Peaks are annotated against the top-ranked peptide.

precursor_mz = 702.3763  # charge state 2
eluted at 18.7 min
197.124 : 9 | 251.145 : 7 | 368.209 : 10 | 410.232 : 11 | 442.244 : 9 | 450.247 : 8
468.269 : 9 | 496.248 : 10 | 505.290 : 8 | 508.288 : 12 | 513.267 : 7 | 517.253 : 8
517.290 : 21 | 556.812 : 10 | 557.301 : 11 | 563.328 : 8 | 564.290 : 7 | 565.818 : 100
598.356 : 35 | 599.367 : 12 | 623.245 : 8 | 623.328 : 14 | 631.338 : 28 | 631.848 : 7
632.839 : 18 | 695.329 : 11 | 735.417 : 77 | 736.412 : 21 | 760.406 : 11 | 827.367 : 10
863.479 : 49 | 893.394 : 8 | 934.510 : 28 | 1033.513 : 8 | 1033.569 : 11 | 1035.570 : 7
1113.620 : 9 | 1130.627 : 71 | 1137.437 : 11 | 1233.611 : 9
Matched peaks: y10^2+ = 565.818, y6 = 735.417, y10 = 1130.627, y7 = 863.479, y5 = 598.356, y11^2+ = 631.338, y8 = 934.510, y9^2+ = 517.290, y10-NH3^2+ = 557.301, y9 = 1033.569, y6^2+ = 368.209, b10 = 1033.513, b10^2+ = 517.253, int(HL) = 251.145
Proposed sequence: AAMPVAQHLNPVR (prob. 99%)
Chemical formula: C61H102N20O16S
Theoretical neutral mass: 1402.7503 Da
Error: -8.7 ppm
Intensity explained: 64%
Bond coverage: 8 of 12
Neutral mass: 1402.738 Da

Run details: Experimental condition: organism: Macaca fascicularis; material: sperm. For digestion, trypsin was used. Which instrument? timsTOF Pro.